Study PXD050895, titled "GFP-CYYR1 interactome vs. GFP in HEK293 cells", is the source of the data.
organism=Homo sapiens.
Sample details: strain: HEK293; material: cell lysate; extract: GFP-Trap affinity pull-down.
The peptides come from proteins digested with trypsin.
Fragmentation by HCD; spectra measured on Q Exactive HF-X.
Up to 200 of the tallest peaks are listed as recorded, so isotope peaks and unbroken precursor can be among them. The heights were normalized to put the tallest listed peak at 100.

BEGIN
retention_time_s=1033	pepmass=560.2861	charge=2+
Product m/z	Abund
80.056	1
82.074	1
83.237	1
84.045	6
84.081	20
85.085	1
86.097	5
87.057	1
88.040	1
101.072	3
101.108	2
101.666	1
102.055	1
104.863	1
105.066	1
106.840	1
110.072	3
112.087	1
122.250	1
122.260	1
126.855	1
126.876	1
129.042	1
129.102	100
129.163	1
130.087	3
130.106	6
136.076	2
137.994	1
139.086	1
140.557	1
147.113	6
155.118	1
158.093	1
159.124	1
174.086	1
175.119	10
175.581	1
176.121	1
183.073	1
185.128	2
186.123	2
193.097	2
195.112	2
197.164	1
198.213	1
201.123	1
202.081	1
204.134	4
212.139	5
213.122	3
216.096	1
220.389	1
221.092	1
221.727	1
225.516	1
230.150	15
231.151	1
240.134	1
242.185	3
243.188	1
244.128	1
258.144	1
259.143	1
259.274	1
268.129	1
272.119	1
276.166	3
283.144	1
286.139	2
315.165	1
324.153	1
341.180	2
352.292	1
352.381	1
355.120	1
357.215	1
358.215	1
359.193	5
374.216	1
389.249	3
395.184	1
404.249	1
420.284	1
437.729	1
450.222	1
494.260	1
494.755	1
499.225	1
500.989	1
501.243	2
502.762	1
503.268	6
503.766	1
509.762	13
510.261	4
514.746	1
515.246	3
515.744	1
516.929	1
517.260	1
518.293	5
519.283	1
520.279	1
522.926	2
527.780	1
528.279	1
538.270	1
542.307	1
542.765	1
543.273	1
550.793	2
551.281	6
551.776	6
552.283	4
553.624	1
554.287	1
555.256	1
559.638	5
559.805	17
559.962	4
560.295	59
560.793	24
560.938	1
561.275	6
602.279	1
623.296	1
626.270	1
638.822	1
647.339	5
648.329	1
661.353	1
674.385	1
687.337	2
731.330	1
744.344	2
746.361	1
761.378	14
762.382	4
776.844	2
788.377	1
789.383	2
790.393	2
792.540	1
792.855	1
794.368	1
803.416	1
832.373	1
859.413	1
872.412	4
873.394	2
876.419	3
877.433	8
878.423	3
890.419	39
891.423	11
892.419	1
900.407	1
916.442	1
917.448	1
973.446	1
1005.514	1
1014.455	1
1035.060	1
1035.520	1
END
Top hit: TKENEELTR
Assignment confidence: almost certain
Alternative assignments: none close
Modified residues: none
Mass error: +0.8 ppm
Explained intensity: 35%
Source protein: Transforming acidic coiled-coil-containing protein 3 (TACC3, Q9Y6A5)
Protein positions: 818-826
Species: Homo sapiens
Observed mass: 1118.558 Da
Marked peaks: 175.12: y1, 276.17: y2, 389.25: y3, 518.29: y4, 647.34: y5, 761.38: y6, 890.42: y7, 509.76: y8++, 230.15: b2, 359.19: b3, 602.28: b5, 158.09: y1-NH3, 259.14: y2-NH3, 315.17: y5-H2O++, 872.41: y7-H2O, 873.39: y7-NH3, 212.14: b2-H2O, 213.12: b2-NH3, 341.18: b3-H2O, 551.28: prec-H2O++, 551.78: prec-NH3++, 84.05: immonium E-H2O, 84.08: immonium K-NH3, 86.10: immonium L/I, 87.06: immonium N, 101.11: immonium K, 102.06: immonium E, 112.09: immonium R-NH3, 85.09: immonium K-NH3 isotope, 176.12: y1 isotope, 231.15: b2 isotope, 510.26: y8++ isotope, 552.28: prec-NH3++ isotope, 762.38: y6 isotope, 891.42: y7 isotope, 892.42: y7 2nd isotope